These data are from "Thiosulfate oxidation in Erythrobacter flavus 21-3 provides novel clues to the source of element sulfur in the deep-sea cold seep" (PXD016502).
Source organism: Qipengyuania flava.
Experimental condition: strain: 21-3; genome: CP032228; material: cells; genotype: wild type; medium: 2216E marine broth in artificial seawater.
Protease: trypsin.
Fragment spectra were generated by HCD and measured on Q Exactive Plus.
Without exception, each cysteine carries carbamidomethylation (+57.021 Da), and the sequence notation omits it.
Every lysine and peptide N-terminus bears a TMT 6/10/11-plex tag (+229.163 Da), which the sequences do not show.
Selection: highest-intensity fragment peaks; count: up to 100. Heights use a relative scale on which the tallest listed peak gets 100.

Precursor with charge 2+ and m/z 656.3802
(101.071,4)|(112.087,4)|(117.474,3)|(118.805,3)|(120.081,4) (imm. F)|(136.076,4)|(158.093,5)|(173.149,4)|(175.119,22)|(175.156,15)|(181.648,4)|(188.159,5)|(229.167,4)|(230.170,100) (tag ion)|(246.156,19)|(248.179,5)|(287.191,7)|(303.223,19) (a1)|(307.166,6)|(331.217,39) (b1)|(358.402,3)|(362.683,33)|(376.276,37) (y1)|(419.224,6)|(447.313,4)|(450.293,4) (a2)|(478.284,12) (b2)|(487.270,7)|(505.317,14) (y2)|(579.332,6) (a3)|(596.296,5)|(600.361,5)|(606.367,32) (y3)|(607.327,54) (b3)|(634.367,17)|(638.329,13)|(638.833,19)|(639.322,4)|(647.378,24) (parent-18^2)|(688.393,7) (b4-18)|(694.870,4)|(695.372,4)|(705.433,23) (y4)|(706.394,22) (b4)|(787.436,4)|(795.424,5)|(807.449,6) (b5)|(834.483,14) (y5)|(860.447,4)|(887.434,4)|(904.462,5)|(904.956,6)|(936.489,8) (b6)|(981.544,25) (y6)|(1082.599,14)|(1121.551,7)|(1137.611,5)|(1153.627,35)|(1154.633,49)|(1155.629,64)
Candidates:
  TFEVTEK (very high)
Error: -2.2 ppm | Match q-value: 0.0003 | Measured neutral mass: 1310.746 Da | Residues whose order the peaks leave open: none